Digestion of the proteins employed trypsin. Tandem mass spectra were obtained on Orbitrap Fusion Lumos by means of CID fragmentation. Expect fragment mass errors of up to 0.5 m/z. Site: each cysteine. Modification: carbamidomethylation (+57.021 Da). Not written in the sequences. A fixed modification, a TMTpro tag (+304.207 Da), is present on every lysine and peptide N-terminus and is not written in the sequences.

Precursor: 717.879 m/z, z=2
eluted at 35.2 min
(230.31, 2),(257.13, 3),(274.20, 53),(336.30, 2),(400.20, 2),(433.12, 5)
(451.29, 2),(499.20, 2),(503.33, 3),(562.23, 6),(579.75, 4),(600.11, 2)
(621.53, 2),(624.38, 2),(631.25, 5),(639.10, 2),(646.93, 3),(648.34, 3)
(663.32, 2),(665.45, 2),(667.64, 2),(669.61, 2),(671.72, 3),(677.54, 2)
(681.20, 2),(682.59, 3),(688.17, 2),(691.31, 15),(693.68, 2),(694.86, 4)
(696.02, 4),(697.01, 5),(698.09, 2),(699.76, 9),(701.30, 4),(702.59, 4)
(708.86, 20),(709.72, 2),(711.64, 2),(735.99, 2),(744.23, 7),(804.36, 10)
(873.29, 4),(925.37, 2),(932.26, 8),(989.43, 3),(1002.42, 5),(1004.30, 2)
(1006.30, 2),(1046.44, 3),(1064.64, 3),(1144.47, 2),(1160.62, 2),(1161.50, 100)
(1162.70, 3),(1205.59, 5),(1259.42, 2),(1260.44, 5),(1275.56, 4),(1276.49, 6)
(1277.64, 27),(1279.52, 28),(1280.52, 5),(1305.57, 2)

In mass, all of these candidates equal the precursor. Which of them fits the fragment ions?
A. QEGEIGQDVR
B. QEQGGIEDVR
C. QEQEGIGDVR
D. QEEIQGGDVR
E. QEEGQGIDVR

QEEIQGGDVR, labeled D. A count of matched b and y ions gives 8 for A, 11 for B, 9 for C, 15 for D and 10 for E.

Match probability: 99%
Peak identities:
y2	274.20
y6	631.25
y7	744.23
y8	873.29
y9	1002.42
b1	433.12
b2	562.23
b3	691.31
b4	804.36
b6	989.43
b7	1046.44
b8	1161.50
b9	1260.44
y2-NH3	257.13
b8-NH3	1144.47
a3	663.32
parent-H2O++	708.86
b8 iso1	1162.70